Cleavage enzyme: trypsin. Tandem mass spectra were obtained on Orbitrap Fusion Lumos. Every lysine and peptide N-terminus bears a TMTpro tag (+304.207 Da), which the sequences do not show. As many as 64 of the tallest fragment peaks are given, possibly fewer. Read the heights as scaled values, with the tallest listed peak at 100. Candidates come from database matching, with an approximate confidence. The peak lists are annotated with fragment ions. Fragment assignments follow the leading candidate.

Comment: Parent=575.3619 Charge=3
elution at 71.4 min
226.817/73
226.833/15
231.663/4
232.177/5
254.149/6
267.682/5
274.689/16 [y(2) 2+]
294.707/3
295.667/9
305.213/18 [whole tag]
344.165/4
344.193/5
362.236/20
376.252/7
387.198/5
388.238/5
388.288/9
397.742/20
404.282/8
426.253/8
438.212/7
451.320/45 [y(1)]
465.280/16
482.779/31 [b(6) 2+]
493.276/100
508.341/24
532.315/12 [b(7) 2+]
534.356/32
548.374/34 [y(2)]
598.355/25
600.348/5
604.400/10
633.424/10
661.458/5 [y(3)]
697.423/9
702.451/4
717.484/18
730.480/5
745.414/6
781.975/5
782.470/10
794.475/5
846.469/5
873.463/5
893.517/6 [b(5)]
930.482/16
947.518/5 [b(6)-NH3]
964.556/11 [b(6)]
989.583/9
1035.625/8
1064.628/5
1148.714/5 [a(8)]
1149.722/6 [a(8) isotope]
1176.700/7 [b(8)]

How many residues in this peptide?
A total of 10 residues.

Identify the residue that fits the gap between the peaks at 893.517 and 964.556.
Delta = 71.039; match: alanine (A) (residue mass 71.037).

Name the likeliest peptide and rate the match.
* RDFVAAVLPK: 98%

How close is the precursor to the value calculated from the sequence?
The expected m/z is 575.3620, making the error -0.2 ppm.

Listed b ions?
b5, b6, b7 and b8.

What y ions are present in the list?
y1, y2 and y3.

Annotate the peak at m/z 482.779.
Peak at m/z 482.779, assigned b(6) 2+: the first 6 residues (RDFVAA), charge 2+.